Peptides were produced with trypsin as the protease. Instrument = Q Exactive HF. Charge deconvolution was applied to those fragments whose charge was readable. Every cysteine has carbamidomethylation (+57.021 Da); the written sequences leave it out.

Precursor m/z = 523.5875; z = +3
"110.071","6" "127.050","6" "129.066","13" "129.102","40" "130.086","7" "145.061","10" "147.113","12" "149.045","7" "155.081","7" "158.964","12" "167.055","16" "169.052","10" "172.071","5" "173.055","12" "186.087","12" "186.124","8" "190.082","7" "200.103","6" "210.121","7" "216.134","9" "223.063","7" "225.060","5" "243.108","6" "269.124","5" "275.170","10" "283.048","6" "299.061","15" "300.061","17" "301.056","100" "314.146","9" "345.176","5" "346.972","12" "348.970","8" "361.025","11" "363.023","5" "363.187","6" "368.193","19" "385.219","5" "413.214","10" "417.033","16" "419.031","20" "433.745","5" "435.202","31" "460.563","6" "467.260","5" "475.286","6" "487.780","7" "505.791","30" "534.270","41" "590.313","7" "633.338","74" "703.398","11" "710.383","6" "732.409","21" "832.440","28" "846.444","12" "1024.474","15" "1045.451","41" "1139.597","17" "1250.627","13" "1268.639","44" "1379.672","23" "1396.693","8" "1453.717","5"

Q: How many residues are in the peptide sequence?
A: 13 amino acid residues.

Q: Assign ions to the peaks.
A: 110.07 imm. H, 129.10 y1-H2O, 130.09 y1-NH3, 145.06 a2, 147.11 y1, 173.06 b2, 345.18 y3-H2O, 363.19 y3, 433.75 y7^2+, 710.38 y6, 1139.60 y9, 1250.63 y10-H2O, 1268.64 y10, 1379.67 y11-NH3, 1396.69 y11, 1453.72 y12

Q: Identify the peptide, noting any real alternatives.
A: DGQECLRPIHTDK (near certain)